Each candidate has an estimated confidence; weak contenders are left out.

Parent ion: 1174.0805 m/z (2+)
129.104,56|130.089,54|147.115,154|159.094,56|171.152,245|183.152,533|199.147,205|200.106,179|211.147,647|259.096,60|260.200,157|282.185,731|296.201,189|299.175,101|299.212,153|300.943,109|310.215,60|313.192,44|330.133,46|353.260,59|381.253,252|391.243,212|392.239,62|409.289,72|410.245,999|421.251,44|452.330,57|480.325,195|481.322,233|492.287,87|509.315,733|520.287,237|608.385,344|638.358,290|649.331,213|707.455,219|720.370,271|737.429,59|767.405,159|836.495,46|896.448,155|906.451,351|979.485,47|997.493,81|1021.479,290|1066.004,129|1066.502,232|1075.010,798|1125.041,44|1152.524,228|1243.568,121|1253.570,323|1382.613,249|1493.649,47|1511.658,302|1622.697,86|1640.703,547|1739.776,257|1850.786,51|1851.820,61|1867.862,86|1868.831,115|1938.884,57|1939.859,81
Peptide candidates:
#1 VVPLAQVEEETMDWAEEMLK [0.99]
Modified residues: none
Explained intensity: 86%
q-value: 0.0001
Source protein: 1,4-dihydroxy-2-naphthoyl-CoA synthase (menB, A0A1D2LP08)
Neutral mass: 2346.146 Da
Residues the ladder does not order: none
Peak labels:
129.104,56 y1-H2O|130.089,54 y1-NH3|147.115,154 y1|159.094,56 W immonium|171.152,245 a2|183.152,533 internal-PL-CO|199.147,205 b2|200.106,179 internal-AQ|211.147,647 internal-PL|259.096,60 internal-EE|260.200,157 y2|282.185,731 internal-PLA|296.201,189 b3|299.175,101 internal-AQV|299.212,153 none|300.943,109 none|310.215,60 internal-VPL|313.192,44 internal-LAQ|330.133,46 internal-AEE|353.260,59 none|381.253,252 internal-VPLA|391.243,212 y3|392.239,62 none|409.289,72 b4|410.245,999 internal-PLAQ|421.251,44 none|452.330,57 a5|480.325,195 b5|481.322,233 none|492.287,87 none|509.315,733 internal-PLAQV|520.287,237 y4|608.385,344 b6|638.358,290 internal-PLAQVE|649.331,213 y5|707.455,219 b7|720.370,271 y6|737.429,59 none|767.405,159 none|836.495,46 b8|896.448,155 none|906.451,351 y7|979.485,47 none|997.493,81 none|1021.479,290 y8|1066.004,129 y18-H2O 2+|1066.502,232 y18-NH3 2+|1075.010,798 y18 2+|1125.041,44 none|1152.524,228 y9|1243.568,121 none|1253.570,323 y10|1382.613,249 y11|1493.649,47 y12-H2O|1511.658,302 y12|1622.697,86 y13-H2O|1640.703,547 y13|1739.776,257 y14|1850.786,51 none|1851.820,61 none|1867.862,86 none|1868.831,115 none|1938.884,57 y16|1939.859,81 none

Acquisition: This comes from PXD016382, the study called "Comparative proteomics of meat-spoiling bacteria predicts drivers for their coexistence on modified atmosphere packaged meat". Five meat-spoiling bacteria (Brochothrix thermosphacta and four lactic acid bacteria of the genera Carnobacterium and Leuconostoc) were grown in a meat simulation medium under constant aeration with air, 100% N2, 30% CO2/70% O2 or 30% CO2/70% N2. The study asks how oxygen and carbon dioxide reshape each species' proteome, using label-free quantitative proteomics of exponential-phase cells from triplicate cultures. Sample details: material: bacterial cells; medium: meat simulation medium; time: exponential growth phase. The digest was prepared with trypsin. Spectra were recorded on Q Exactive HF-X using HCD fragmentation.